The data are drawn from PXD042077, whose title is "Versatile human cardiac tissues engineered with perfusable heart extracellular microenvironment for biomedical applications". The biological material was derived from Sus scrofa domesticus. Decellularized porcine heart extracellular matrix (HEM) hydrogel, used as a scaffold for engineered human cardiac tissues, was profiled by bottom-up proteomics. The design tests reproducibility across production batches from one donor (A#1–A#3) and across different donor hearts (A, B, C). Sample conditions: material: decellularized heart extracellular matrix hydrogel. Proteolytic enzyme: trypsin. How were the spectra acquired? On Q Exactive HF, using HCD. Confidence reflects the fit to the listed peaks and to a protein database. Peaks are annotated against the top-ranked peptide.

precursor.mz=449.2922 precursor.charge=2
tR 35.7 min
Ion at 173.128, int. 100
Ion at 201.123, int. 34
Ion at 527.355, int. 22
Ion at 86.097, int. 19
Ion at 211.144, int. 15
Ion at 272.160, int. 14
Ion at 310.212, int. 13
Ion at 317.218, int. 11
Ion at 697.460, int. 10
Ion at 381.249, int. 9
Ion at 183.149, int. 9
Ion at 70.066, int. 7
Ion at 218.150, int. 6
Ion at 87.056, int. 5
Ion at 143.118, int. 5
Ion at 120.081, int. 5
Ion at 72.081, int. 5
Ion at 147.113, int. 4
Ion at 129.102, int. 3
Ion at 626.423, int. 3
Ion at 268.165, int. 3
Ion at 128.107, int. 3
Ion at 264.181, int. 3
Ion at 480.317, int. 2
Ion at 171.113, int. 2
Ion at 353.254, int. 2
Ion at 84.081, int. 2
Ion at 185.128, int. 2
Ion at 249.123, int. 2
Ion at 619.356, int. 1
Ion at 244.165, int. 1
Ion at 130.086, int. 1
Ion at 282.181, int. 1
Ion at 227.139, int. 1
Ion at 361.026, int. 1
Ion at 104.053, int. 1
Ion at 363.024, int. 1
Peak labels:
- 147.113: y1 +K
- 218.150: y2 +A
- 317.218: y3 +V
- 527.355: y5 +PI
- 264.181: y5++
- 626.423: y6 +V
- 697.460: y7 +A
- 201.123: b2 +SL
- 272.160: b3 +A
- 129.102: y1-H2O
- 130.086: y1-NH3
- 173.128: a2
- 244.165: a3
- 143.118: int AV-CO
- 171.113: int AV
- 183.149: int PI-CO
- 185.128: int LA
- 211.144: int PI
- 268.165: int AVP
- 310.212: int VPI
- 381.249: int LAVP
- 70.066: immonium P
- 72.081: immonium V
- 84.081: immonium K-NH3
- 86.097: immonium L/I
Candidate peptides:
* SLAVPIVAK (0.99)
Modified residues: none; Theoretical neutral mass: 896.5695 Da; Error: +0.4 ppm; Cleavages seen: 6 of 8; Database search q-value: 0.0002; Precursor neutral mass: 896.570 Da; Order not shown by the fragments: S1-L2, P5-I6